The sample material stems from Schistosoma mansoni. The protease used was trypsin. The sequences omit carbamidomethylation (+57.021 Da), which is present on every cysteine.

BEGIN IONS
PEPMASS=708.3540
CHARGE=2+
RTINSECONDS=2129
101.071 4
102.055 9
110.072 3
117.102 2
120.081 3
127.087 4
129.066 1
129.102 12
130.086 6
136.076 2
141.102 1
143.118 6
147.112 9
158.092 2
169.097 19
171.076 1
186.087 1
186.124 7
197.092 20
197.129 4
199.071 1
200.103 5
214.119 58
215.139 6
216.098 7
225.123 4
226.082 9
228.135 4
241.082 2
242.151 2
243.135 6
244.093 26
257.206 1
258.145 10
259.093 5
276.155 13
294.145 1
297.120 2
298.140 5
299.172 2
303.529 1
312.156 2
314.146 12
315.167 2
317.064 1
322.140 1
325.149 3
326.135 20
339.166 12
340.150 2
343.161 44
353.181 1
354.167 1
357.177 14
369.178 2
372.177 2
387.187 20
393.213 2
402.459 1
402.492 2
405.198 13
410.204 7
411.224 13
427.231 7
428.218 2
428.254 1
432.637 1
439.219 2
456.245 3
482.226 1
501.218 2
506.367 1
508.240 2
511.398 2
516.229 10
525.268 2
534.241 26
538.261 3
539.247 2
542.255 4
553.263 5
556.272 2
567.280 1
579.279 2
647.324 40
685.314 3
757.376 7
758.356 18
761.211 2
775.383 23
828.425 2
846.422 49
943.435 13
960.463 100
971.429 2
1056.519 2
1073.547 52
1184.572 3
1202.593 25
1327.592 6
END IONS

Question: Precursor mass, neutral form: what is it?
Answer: 1414.693 Da, i.e. (m/z − 1.00728) × 2.

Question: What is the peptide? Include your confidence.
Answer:
- VNELNAQLEEEK: high

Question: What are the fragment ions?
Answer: 147.11: y_1, 276.16: y_2, 405.20: y_3, 534.24: y_4, 647.32: y_5, 775.38: y_6, 846.42: y_7, 960.46: y_8, 1073.55: y_9, 1202.59: y_10, 214.12: b_2, 343.16: b_3, 456.25: b_4, 129.10: y_1-18, 130.09: y_1-17, 258.15: y_2-18, 387.19: y_3-18, 516.23: y_4-18, 757.38: y_6-18, 758.36: y_6-17, 943.44: y_8-17, 1056.52: y_9-17, 1184.57: y_10-18, 197.09: b_2-17, 325.15: b_3-18, 326.14: b_3-17, 439.22: b_4-17, 553.26: b_5-17, 186.12: a_2, 315.17: a_3, 158.09: internal-NA-28, 186.09: internal-NA, 200.10: internal-AQ, 215.14: internal-EL-28, 216.10: internal-NE-28, 225.12: internal-EL-18, 226.08: internal-NE-18, 228.14: internal-LN, 241.08: internal-EE-18, 242.15: internal-QL, 243.14: internal-EL, 244.09: internal-NE, 259.09: internal-EE, 299.17: internal-LNA, 314.15: internal-NAQ, 339.17: internal-NEL-18, 354.17: internal-LEE-18, 357.18: internal-NEL, 372.18: internal-LEE, 427.23: internal-LNAQ, 501.22: internal-LEEE, 101.07: immonium Q, 102.06: immonium E

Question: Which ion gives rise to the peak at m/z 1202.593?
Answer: m/z 1202.593 is identified as y_10, representing the last 10 residues (ELNAQLEEEK), charge 1+.

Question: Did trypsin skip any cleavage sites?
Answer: Missed sites: 0.

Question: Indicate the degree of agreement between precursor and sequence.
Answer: Error in ppm: -0.4 (calculated m/z 708.3543).

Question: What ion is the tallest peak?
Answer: The ion y_8 accounts for m/z 960.463: the last 8 residues (NAQLEEEK), charge 1+.